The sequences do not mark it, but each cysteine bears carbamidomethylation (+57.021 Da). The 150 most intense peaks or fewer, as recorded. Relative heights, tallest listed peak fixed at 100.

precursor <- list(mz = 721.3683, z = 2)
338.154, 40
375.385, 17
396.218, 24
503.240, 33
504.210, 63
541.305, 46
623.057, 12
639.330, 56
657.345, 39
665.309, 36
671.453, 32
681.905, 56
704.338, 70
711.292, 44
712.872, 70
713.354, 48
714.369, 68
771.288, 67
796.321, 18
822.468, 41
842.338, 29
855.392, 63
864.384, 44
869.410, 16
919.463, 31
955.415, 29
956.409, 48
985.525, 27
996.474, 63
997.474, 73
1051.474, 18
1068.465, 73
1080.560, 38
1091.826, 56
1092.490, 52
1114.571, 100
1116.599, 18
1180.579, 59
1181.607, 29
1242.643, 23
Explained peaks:
| m/z | ion |
|---|---|
| 671.453 | y6 |
| 822.468 | y7 +E[Cation:Na] |
| 985.525 | y8 +Y |
| 1114.571 | y9 +E |
| 1242.643 | y10 +Q |
| 657.345 | y11 2+ +A |
| 771.288 | b6 |
| 842.338 | b7 +A |
| 955.415 | b8 +L |
| 1051.474 | b9-NH3 |
Proposed sequence: QAQEYEALLNIK with a sodium ion in place of a proton (+21.982 Da); the site is not settled
Estimated probability: 0.90
Not ruled out: none close
Source protein: Keratin, type I cytoskeletal 18 (Krt18, P05784) | Protein positions: 352-363 | Species: Mus musculus

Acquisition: Sample organism: Mus musculus. Conditions of this sample: material: sperm from caudal epididymis; time: 8 weeks old; multiplexed genotypes: Tmem232 knockout and wild type. The protease used was trypsin. Tandem mass spectra were obtained on timsTOF Pro. The software merged each recognised isotope cluster into one peak at charge 1.